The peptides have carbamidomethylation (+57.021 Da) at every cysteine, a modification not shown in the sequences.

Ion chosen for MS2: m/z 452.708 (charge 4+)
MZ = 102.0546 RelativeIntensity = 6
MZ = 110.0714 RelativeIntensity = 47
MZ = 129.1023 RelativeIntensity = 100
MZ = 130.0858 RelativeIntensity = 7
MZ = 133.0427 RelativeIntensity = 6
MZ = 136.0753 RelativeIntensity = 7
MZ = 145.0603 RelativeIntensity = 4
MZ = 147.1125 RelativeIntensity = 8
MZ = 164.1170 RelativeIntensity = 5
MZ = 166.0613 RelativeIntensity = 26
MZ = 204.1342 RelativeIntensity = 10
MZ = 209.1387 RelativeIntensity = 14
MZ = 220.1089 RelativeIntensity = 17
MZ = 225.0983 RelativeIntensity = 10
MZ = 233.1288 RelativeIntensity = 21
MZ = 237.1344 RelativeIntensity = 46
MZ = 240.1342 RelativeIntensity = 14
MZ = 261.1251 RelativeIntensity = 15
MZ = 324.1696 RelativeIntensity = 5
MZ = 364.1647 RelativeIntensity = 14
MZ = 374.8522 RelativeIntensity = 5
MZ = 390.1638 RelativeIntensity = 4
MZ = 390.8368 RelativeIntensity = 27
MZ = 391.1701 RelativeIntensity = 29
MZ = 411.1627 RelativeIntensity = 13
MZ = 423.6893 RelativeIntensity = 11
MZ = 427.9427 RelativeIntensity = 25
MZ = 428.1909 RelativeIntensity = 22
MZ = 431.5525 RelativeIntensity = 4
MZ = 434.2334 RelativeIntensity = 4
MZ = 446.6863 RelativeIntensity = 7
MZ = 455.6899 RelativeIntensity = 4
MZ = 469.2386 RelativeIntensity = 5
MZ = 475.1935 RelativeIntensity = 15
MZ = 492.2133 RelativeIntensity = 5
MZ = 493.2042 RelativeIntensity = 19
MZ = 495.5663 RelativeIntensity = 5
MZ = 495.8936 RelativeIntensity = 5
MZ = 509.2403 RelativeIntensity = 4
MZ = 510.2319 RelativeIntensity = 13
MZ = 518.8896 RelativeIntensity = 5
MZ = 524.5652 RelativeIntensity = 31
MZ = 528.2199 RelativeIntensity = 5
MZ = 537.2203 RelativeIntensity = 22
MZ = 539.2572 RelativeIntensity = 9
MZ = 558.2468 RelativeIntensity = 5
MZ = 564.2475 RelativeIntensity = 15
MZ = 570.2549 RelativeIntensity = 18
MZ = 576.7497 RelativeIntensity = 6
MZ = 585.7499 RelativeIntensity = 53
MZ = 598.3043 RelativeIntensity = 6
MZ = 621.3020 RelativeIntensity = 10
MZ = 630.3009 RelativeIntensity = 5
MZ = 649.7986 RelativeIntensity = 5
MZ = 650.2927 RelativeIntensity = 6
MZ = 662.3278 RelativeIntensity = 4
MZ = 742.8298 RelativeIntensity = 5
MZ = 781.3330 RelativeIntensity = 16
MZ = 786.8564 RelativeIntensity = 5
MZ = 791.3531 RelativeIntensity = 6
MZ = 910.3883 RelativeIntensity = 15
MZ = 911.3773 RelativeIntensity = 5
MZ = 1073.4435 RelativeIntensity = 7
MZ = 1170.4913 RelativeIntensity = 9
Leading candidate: VHSGEKPYECKECGK (99%)
PTMs: only the fixed ones | Cleavages seen: 13 of 14 | Residues the ladder does not order: G4-E5
Annotated peaks: 147.11 y1; 204.13 y2; 364.16 y3; 493.20 y4; 621.30 y5; 781.33 y6; 391.17 y6++; 910.39 y7; 455.69 y7++; 1073.44 y8; 537.22 y8++; 1170.49 y9; 585.75 y9++; 390.84 y9+++; 649.80 y10++; 742.83 y12++; 524.57 y13+++; 570.25 y14+++; 427.94 y14++++; 237.13 b2; 324.17 b3; 510.23 b5; 129.10 y1-H2O; 130.09 y1-NH3; 475.19 y4-H2O; 446.69 y7-H2O++; 528.22 y8-H2O++; 576.75 y9-H2O++; 492.21 b5-H2O; 209.14 a2; 145.06 int. SG; 225.10 int. HS; 233.13 int. PY-CO; 261.13 int. PY; 390.16 int. PYE; 411.16 int. HSGE; 102.05 imm. E; 110.07 imm. H; 133.04 imm. C(cam); 136.08 imm. Y; 428.19 y14++++ isotope

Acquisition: MS2 fragmentation method: HCD. The sample consists of synthetic peptides.